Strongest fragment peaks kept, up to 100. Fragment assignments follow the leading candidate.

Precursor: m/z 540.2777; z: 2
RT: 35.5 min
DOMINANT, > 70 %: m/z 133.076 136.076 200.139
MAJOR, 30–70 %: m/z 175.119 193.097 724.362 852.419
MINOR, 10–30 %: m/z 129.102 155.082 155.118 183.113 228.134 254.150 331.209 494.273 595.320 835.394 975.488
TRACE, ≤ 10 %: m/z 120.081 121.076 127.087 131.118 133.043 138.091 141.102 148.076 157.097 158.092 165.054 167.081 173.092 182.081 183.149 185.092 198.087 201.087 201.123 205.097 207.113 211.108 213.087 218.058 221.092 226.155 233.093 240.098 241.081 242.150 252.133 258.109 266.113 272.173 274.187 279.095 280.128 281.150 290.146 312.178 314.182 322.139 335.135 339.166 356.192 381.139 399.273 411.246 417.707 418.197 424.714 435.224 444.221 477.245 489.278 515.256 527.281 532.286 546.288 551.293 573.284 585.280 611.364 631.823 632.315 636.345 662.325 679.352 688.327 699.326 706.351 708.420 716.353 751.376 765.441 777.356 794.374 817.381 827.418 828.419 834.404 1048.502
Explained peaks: 175.119 is y_1 +R, 274.187 is y_2 +V, 331.209 is y_3 +G, 494.273 is y_4 +Y, 595.320 is y_5 +T, 724.362 is y_6 +E, 852.419 is y_7 +Q, 228.134 is b_2 +NL, 356.192 is b_3 +Q, 158.092 is y_1-NH3, 314.182 is y_3-NH3, 477.245 is y_4-NH3, 706.351 is y_6-H2O, 834.404 is y_7-H2O, 835.394 is y_7-NH3, 417.707 is y_7-H2O 2+, 418.197 is y_7-NH3 2+, 211.108 is b_2-NH3, 339.166 is b_3-NH3, 200.139 is a_2, 129.102 is int GV-CO, 157.097 is int GV, 193.097 is int YG-CO, 221.092 is int YG, 240.098 is int QE-H2O, 242.150 is int LQ, 258.109 is int QE, 322.139 is int TYG, 136.076 is immonium Y
Rank 1: NLQETYGVR - 0.99
Mods: none
Monoisotopic mass: 1078.5407 Da
Error: +0.1 ppm
Matched intensity: 52%
Cleavages seen: 7 of 8
Species: Salpingoeca rosetta
Observed mass: 1078.541 Da

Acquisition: The proteins underwent trypsin digestion.